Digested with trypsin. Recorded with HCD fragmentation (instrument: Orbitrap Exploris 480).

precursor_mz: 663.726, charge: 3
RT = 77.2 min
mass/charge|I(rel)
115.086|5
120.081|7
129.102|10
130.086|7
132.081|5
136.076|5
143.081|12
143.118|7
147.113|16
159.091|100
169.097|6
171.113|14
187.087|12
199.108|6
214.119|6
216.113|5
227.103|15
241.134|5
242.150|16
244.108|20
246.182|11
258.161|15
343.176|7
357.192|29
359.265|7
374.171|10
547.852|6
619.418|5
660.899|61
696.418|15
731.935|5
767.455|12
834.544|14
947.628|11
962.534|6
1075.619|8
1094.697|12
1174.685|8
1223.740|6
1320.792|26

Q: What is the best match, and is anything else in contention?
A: LGWVAAAPEFLSKFILVK
Estimated confidence: 99%

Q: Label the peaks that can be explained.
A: 147.113: y(1); 246.182: y(2); 359.265: y(3); 619.418: y(5); 834.544: y(7); 947.628: y(8); 1094.697: y(9); 547.852: y(9)++; 1223.740: y(10); 1320.792: y(11); 660.899: y(11)++; 696.418: y(12)++; 731.935: y(13)++; 767.455: y(14)++; 171.113: b(2); 357.192: b(3); 129.102: y(1)-H2O; 130.086: y(1)-NH3; 143.118: a(2); 115.086: int AA-CO; 143.081: int AA; 169.097: int AP; 199.108: int PE-CO; 214.119: int AAA; 216.113: int GW-CO; 227.103: int PE; 242.150: int VAA; 244.108: int GW; 343.176: int GWV; 374.171: int PEF; 120.081: immonium F; 159.091: immonium W

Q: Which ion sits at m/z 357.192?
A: The ion b(3) accounts for m/z 357.192: the first 3 residues (LGW), charge 1+.